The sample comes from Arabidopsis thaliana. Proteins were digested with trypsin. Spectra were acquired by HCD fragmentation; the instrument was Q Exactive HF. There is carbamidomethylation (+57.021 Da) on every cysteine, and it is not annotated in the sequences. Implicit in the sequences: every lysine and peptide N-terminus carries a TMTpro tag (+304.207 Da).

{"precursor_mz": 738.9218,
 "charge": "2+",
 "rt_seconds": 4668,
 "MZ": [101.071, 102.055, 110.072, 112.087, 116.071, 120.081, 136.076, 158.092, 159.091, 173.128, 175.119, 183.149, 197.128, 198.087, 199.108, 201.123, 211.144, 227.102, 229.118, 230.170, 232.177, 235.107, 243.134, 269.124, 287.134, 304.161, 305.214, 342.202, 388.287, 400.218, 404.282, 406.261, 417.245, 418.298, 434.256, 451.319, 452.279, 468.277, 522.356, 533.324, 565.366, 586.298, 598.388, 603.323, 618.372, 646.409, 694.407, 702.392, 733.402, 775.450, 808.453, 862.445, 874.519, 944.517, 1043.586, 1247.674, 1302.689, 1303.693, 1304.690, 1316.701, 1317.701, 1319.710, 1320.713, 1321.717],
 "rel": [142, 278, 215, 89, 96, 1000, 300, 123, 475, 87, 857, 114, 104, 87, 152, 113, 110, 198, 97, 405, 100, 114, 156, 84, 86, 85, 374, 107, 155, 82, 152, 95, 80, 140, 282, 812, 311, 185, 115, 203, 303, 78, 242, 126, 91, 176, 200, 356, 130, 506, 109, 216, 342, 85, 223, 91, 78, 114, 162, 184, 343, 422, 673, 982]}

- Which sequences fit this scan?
  EVLEVWLER
Probability correct: 99%

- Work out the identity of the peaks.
  175.119: y1
775.450: b4
159.091: immonium W
305.214: tag ion
702.392: y5
874.519: b5
434.256: b1
102.055: immonium E
1043.586: y8
533.324: b2
646.409: b3
603.323: y4
158.092: y1-17
342.202: int(VLE)
406.261: a1
112.087: immonium R-17
287.134: y2-17
944.517: y7
304.161: y2
400.218: y3-17
417.245: y3
586.298: y4-17

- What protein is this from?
  Red chlorophyll catabolite reductase, chloroplastic (RCCR, Q8LDU4), residues 249 to 257; number of other genes with the same peptide: 2.

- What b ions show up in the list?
  b1, b2, b3, b4 and b5.

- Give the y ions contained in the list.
  y1, y2, y3, y4, y5, y7 and y8.